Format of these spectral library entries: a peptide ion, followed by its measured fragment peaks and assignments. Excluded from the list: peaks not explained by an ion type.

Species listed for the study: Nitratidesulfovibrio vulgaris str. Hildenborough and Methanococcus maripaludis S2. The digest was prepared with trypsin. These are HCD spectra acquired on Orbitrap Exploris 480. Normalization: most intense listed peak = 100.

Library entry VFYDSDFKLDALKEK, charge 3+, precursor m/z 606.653
120.081 58 immonium F
129.103 25 y1-H2O
130.087 3 y1-NH3
136.076 17 immonium Y
147.113 6 y1
219.150 70 a2
247.145 23 b2
251.105 4 int(YD-CO)
258.146 9 y2-H2O
276.155 13 y2
279.100 8 int(YD)
283.145 12 int(FY-CO)
300.156 2 int(LDA)
311.141 3 int(FY)
318.096 4 int(DSD)
366.131 2 int(YDS)
404.252 9 y3
426.169 3 int(FYD)
465.162 3 int(DSDF)
472.793 2 y8(2+)
481.161 6 int(YDSD)
517.337 4 y4
546.328 12 y9(2+)
588.375 12 y5
603.843 3 y10(2+)
638.353 2 y11-H2O(2+)
638.856 2 y11-H2O(2+) M+1
647.359 23 y11(2+)
695.865 5 y12-H2O(2+)
703.405 12 y6
704.872 36 y12(2+)
777.397 11 y13-H2O(2+)
786.405 100 y13(2+)
816.487 21 y7
850.934 3 y14-H2O(2+)
851.424 4 y14-NH3(2+)
859.941 39 y14(2+)
944.576 11 y8
984.441 5 b8-H2O
1091.648 8 y9
1206.684 3 y10
1293.722 4 y11
1408.733 3 y12
Probability: 0.99

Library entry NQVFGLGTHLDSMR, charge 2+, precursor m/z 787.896
101.071 4 immonium Q
110.072 15 immonium H
120.081 11 immonium F
143.118 5 int(GL-CO)
171.114 5 int(GL)
175.120 23 y1
226.083 19 b2-NH3
228.135 5 int(QV)
243.110 95 b2
325.151 8 b3-NH3
342.178 47 b3
393.193 20 y3
489.250 4 b4
508.219 8 y4
529.242 7 b5-NH3
543.775 7 y10(2+)
546.273 4 b5
617.306 18 y11(2+)
621.307 9 y5
666.845 13 y12(2+)
722.358 7 y13-NH3(2+)
758.367 18 y6
859.413 14 y7
916.435 57 y8
1029.520 17 y9
1086.541 70 y10
1215.601 4 y11-H2O
1216.610 5 y11-H2O M+1
1233.611 100 y11
1332.680 35 y12
Probability: 0.99